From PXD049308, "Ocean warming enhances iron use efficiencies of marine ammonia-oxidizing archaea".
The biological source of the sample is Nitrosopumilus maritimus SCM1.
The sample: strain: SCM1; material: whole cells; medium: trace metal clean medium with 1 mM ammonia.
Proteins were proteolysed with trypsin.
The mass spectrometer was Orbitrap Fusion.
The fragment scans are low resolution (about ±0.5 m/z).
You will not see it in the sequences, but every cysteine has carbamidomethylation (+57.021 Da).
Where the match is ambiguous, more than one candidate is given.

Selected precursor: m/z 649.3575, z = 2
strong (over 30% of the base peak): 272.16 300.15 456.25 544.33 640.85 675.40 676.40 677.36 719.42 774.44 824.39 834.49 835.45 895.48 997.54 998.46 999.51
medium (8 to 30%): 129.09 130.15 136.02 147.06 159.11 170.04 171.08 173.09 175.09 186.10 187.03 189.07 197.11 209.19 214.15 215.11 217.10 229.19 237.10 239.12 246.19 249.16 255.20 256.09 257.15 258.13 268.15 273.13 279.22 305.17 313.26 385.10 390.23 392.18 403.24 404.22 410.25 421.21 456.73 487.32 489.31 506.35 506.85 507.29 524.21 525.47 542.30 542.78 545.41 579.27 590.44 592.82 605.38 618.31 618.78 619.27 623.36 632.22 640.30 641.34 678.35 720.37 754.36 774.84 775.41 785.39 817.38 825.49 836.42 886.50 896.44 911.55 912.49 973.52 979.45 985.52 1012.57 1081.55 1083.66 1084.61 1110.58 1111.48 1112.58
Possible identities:
1) LTATHVMGGAIAR, probability 0.99
Chemical formula: C55H96N18O16S | Mass error: +2.5 ppm | Share of listed intensity explained: 27% | Source protein: Chorismate synthase (aroC, A9A230) | Protein's organism: Nitrosopumilus maritimus | Precursor neutral mass: 1296.700 Da
Labelled peaks:
m/z 175.09: y1+
m/z 197.11: b2-H2O+
m/z 215.11: b2+
m/z 246.19: y2+
m/z 268.15: b3-H2O+
m/z 456.25: y9++
m/z 487.32: y5+
m/z 506.35: b5-H2O+
m/z 506.85: y10++
m/z 524.21: b5+
m/z 542.30: y11++
m/z 544.33: y6+
m/z 545.41: y6+ iso1
m/z 592.82: y12++
m/z 605.38: b6-H2O+
m/z 623.36: b6+
m/z 640.30: parent-H2O++
m/z 675.40: y7+
m/z 676.40: y7+ iso1
m/z 754.36: b7+
m/z 774.44: y8+
m/z 911.55: y9+
m/z 1012.57: y10+
m/z 1083.66: y11+